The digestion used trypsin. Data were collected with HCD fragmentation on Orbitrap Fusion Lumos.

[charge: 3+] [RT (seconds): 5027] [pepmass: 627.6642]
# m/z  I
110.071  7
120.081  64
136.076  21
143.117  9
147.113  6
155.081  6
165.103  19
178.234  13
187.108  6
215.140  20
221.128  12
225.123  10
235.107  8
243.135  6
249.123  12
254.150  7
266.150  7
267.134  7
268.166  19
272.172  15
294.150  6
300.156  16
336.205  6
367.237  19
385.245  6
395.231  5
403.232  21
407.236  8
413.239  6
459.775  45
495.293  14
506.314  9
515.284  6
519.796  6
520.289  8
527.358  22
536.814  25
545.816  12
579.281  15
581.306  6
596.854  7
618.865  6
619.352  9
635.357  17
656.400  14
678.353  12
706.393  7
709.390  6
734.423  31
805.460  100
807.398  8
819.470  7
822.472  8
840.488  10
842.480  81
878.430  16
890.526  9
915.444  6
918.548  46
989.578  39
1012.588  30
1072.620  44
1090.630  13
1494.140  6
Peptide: TSGLLGPTLYAEVGDIM[Oxidation]K
Confidence: 0.90
Calculated mass: 1879.9601 Da | Matched intensity: 12% | Bonds covered: 8 of 17 | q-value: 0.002 | Residues whose order the peaks leave open: T1-L9, G14-D15
Annotated peaks:
y1: 147.113
y2: 294.150
y3: 407.236
y5: 579.281
y6: 678.353
y7: 807.398
y8: 878.430
b9: 840.488
y5-CH4SO: 515.284
b8-H2O: 709.390
b9-H2O: 822.472
Y immonium: 136.076
Another precursor seems to contribute: ELGIWEPLAVK (2+, m/z 627.86): b2 243.135, b3 300.156, b4 413.239, y5 527.358, y6 656.400, y7 842.480, y9 1012.588